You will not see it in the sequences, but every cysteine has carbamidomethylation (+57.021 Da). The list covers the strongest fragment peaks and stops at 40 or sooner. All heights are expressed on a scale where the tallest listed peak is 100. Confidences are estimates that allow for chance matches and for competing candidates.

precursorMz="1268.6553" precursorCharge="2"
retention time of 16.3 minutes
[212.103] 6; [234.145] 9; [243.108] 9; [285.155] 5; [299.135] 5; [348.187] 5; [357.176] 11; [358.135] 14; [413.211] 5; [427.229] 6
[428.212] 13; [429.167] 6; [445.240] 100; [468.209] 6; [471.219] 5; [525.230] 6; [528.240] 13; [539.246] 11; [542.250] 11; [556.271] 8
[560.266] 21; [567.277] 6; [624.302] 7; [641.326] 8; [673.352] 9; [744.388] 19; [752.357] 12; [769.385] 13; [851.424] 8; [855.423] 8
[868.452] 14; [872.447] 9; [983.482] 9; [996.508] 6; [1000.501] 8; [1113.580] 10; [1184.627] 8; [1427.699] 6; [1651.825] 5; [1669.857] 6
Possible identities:
* VANQDLQVQLDQALQQALDPNSK | high
Chemical formula: C107H178N32O39
Calculated monoisotopic mass: 2535.2929 Da
Precursor mass error: +1.2 ppm
Cleavages seen: 18 of 22
Measured neutral mass: 2535.296 Da
Peaks accounted for:
- y2, 234.145
- y3, 348.187
- y4, 445.240
- y5, 560.266
- y6, 673.352
- y7, 744.388
- y8, 872.447
- y9, 1000.501
- y10, 1113.580
- y11, 1184.627
- y13, 1427.699
- b3, 285.155
- b4, 413.211
- b5, 528.240
- b6, 641.326
- b7, 769.385
- b8, 868.452
- b9, 996.508
- y4-18, 427.229
- y4-17, 428.212
- y5-18, 542.250
- y8-17, 855.423
- y9-17, 983.482
- y15-17, 1651.825
- b6-17, 624.302
- b7-17, 752.357
- b8-17, 851.424
- internal PN, 212.103
- internal NQ, 243.108
- internal PNS, 299.135
- internal QDL, 357.176
- internal NQD, 358.135
- internal NQDL, 471.219

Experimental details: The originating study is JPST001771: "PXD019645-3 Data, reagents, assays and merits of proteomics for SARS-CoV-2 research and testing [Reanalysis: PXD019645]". Recorded for this sample: material: cells. The digestion used trypsin. Spectrometer: Orbitrap Fusion Lumos.